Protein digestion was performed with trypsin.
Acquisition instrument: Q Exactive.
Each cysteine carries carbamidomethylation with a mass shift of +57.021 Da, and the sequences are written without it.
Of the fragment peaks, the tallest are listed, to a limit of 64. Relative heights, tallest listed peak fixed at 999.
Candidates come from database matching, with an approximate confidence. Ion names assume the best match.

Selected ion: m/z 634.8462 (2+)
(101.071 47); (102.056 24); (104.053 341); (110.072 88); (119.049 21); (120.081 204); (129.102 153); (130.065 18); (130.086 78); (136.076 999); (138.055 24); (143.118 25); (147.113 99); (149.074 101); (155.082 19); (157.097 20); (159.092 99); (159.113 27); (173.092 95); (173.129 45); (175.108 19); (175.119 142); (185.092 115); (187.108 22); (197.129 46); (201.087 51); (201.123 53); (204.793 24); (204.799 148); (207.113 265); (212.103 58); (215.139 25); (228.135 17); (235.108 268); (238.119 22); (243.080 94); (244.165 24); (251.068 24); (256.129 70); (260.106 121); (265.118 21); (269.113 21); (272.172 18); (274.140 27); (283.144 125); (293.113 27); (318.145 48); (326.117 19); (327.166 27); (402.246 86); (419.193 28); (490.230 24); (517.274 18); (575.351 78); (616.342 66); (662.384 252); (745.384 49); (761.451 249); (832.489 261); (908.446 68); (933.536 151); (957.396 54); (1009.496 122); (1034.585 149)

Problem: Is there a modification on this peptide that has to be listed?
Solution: None.

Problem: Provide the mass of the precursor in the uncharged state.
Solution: 1267.678 Da [(m/z − 1.00728) × 2].

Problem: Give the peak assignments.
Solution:
136.076: imm Y
155.082: internal AT-H2O
159.113: internal VS-CO
173.092: internal AT
173.129: internal SI-CO
175.119: y1
187.108: internal VS
201.123: internal SI
207.113: a2
235.108: b2
256.129: internal ATT-H2O
274.140: internal ATT
318.145: b3-H2O
419.193: b4-H2O
490.230: b5-H2O
575.351: y5
662.384: y6
761.451: y7
832.489: y8
933.536: y9
1034.585: y10

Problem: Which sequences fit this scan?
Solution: YATTAVSSSIIR
ID confidence: 99%
Next best: -

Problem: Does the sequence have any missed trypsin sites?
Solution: None were missed.

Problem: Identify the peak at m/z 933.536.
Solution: Assignment for m/z 933.536: y9, i.e. the last 9 residues (TAVSSSIIR), charge 1+.

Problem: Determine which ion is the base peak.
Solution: At m/z 136.076: imm Y, corresponding to the immonium ion of tyrosine.

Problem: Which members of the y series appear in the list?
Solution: y1, y5, y6, y7, y8, y9 and y10.